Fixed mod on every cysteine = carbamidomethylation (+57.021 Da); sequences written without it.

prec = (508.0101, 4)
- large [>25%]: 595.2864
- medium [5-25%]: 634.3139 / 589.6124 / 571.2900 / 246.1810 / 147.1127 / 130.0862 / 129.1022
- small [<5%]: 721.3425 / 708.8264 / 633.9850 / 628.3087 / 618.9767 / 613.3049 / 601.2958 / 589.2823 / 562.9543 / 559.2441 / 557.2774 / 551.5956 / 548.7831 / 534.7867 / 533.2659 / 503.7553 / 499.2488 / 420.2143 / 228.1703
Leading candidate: GGPRSGGNRASVESERADVK
How sure: very likely, 90%
Mods: none; Elemental formula: C80H137N31O31; Calculated mass: 2028.0097 Da; Precursor error: +0.8 ppm; Cleavages seen: 8 of 19; Protein: Protein PRRC2C-like (LOC113493000, A0A7E5VE28); Residues: 298-317; Taxon: Trichoplusia ni; Observed mass: 2028.011 Da; Order not fixed by the main ion series: G1-R9, A10-S11, S14-E15, A17-D18
Fragment assignments: 129.1022 -> y1-H2O | 130.0862 -> y1-NH3 | 147.1127 -> y1 | 228.1703 -> y2-H2O | 246.1810 -> y2 | 420.2143 -> b9^2+ | 499.2488 -> b11^2+ | 503.7553 -> p-NH3^4+ | 533.2659 -> b16^3+ | 548.7831 -> b12^2+ | 595.2864 -> b18^3+ | 613.3049 -> b13^2+ | 628.3087 -> b19^3+ | 721.3425 -> b15^2+

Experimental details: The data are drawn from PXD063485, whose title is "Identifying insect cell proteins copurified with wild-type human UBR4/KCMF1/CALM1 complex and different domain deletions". In terms of species, the sample is from Trichoplusia ni. Sample conditions: strain: High Five cells; material: purified recombinant human UBR4/KCMF1/CALM1 complex with copurified insect proteins; extract: HisTrap affinity and size-exclusion purification. For digestion, trypsin was used. The spectra come from Orbitrap Exploris 480, and fragmentation was by HCD.